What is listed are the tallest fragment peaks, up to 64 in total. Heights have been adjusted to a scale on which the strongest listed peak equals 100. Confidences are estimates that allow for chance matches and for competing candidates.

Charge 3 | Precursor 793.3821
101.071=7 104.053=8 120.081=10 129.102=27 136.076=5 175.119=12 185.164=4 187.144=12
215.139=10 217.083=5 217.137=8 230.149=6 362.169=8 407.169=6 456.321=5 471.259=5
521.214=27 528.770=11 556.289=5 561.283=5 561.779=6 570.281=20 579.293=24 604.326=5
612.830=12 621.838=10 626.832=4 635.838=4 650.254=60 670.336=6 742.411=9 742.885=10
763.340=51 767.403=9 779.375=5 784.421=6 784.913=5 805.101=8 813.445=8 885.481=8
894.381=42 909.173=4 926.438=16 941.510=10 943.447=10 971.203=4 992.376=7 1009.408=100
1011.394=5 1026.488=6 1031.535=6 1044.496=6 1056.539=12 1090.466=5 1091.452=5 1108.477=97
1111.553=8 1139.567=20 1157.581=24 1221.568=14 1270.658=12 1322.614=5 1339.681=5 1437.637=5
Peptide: ITKLNGDAQDTIVDMLENCER - high
Modified residues: none; Chemical formula: C97H164N28O37S2; Explained intensity: 75%; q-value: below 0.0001; Protein: Uncharacterized protein (Amuc_1213, B2URF3); Residues: 88-108; Protein's organism: Akkermansia muciniphila; Observed mass: 2377.124 Da; Residues whose order the peaks leave open: I1-T2, K3-L4, N5-D7, C19-E20
Fragment ions: 101.071 (imm(Q)); 104.053 (imm(M)); 175.119 (y1+); 187.144 (a2+); 215.139 (b2+); 217.083 (internal DT); 230.149 (internal TK); 407.169 (y3+); 456.321 (b4+); 471.259 (b9++); 521.214 (y4+); 528.770 (b10++); 570.281 (b11-H2O++); 579.293 (b11++); 626.832 (b12-H2O++); 635.838 (b12++); 650.254 (y5+); 742.411 (b7+); 742.885 (b14++); 763.340 (y6+); 813.445 (b8+); 894.381 (y7+); 941.510 (b9+); 992.376 (y8-NH3+); 1009.408 (y8+); 1056.539 (b10+); 1090.466 (y9-H2O+); 1091.452 (y9-NH3+); 1108.477 (y9+); 1139.567 (b11-H2O+); 1157.581 (b11+); 1221.568 (y10+); 1270.658 (b12+); 1322.614 (y11+); 1437.637 (y12+)

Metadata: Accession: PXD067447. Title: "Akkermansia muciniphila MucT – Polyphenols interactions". This sample is of Akkermansia muciniphila ATCC BAA-835 origin. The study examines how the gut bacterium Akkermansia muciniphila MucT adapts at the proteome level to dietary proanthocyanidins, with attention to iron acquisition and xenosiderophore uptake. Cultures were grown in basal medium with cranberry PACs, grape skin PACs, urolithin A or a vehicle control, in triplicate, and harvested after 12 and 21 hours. Sample conditions: strain: MucT (ATCC BAA-835); material: cells; medium: basal medium; treatment: vehicle control; time: 12 h. The proteins had been digested by trypsin. Fragmentation by HCD; spectra measured on Orbitrap Exploris 480.